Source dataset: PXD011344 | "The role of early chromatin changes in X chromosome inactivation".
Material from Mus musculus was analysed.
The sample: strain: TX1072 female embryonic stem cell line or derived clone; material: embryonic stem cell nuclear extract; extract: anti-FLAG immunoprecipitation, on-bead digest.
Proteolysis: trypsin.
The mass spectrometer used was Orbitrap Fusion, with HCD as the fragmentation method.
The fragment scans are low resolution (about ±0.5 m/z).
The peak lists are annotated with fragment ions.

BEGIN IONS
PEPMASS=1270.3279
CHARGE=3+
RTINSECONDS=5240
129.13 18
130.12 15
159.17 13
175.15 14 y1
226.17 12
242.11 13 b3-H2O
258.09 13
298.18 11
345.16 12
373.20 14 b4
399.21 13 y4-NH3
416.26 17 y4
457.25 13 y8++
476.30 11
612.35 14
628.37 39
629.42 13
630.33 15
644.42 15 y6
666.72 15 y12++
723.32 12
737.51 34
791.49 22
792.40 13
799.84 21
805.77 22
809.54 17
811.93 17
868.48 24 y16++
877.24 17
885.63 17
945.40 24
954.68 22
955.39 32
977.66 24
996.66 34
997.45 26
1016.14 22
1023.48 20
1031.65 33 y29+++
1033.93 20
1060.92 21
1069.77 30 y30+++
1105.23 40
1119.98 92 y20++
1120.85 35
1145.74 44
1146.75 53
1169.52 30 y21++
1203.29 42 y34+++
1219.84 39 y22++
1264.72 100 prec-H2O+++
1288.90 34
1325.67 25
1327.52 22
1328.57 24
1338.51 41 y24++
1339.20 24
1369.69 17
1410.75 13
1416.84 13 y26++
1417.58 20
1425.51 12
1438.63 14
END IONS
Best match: TTGIVMDSGDGVTHTVPIYEGYALPHAILRLDLAGR (90%)
Formula: C169H270N46O52S | Intensity explained: 36% | Cleavages seen: 15 of 35 | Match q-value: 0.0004